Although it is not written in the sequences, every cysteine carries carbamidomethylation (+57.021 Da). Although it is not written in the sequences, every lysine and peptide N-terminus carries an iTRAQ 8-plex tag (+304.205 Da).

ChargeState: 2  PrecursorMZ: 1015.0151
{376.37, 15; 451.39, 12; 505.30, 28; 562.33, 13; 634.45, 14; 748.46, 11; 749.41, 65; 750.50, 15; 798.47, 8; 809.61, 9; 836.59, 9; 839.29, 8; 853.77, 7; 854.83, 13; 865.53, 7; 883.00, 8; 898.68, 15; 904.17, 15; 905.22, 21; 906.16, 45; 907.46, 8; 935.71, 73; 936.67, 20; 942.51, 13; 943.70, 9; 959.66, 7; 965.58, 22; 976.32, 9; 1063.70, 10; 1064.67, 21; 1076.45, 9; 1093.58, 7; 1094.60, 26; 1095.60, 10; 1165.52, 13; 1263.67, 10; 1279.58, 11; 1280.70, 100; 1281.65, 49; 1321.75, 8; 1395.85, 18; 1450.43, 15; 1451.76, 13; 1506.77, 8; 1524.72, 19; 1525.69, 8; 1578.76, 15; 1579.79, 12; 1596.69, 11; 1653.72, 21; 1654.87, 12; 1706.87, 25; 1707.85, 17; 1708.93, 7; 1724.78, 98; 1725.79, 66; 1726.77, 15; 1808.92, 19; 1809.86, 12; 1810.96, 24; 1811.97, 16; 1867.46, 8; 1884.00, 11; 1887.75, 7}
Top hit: AEEDSEEAREQK
Confidence in the match: very high, 99%
Other candidates: -
PTMs: only the fixed ones
Monoisotopic mass: 2028.0221 Da
Mass error: -3.2 ppm
Intensity explained: 52%
Bonds covered: 10 of 11
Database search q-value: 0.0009
Residues whose order the peaks leave open: E10-Q11
Ions assigned:
b1 376.37
y1 451.39
b2 505.30
y2-NH3 562.33
b3 634.45
b4 749.41
b4 M+1 750.50
b5 836.59
y5 935.71
y5 M+1 936.67
b6 965.58
y6 1064.67
b7-H2O 1076.45
b7 1094.60
b7 M+1 1095.60
b8 1165.52
y8-NH3 1263.67
y8 1280.70
y8 M+1 1281.65
b9 1321.75
y9 1395.85
y10-H2O 1506.77
y10 1524.72
y10 M+1 1525.69
b11 1578.76
b11 M+1 1579.79
y11 1653.72
y11 M+1 1654.87

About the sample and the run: Taxon: Rattus rattus. The protease here was trypsin. Instrument = LTQ Orbitrap Velos; fragmentation = CID. The fragment scans are low resolution (about ±0.5 m/z).